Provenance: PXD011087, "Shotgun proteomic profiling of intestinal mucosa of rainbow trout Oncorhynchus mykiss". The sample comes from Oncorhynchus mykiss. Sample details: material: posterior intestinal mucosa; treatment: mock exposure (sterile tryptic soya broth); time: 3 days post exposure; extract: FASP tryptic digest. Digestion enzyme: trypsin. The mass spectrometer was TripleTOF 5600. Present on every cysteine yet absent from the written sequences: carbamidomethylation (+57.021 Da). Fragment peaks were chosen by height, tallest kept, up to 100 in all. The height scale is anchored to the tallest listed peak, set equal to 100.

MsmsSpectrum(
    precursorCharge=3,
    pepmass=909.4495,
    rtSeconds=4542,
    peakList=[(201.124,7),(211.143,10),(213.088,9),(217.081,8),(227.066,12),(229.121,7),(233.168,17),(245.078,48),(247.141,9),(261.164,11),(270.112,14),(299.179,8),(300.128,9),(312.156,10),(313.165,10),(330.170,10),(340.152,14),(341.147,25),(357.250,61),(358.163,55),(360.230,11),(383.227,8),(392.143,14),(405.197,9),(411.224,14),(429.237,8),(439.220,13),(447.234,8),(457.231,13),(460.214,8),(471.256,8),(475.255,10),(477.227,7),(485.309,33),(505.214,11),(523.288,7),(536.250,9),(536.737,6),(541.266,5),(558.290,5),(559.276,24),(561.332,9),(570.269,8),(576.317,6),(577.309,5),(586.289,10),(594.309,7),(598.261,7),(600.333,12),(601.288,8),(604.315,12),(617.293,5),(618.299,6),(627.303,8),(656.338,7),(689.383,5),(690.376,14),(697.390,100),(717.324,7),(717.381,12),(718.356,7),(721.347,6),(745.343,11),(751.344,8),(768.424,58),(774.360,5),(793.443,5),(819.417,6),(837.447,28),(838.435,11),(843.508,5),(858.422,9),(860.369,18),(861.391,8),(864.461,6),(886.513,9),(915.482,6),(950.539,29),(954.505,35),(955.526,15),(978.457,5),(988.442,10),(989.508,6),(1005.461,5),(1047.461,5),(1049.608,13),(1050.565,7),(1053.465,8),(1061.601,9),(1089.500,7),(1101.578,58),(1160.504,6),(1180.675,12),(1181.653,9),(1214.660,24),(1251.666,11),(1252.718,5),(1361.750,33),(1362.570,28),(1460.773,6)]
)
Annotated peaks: 561.332 [y5], 690.376 [y6 +E], 837.447 [y7 +F], 950.539 [y8 +L], 1049.608 [y9 +V], 1251.666 [y11 +AM], 819.417 [y15^2], 559.276 [b5], 745.343 [b7 +GE], 860.369 [b8 +D], 988.442 [b9 +Q], 1089.500 [b10 +T], 1160.504 [b11 +A], 1362.570 [b13 +SD], 541.266 [b5-H2O], 536.737 [b10-NH3^2]
Candidates:
* RVSTDGEDQTASDLAMVLFETATLR (99%)
Elemental formula: C114H188N32O43S
Calculated mass: 2725.3229 Da
Backbone bonds with an ion: 13 of 24
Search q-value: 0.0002
Observed mass: 2725.327 Da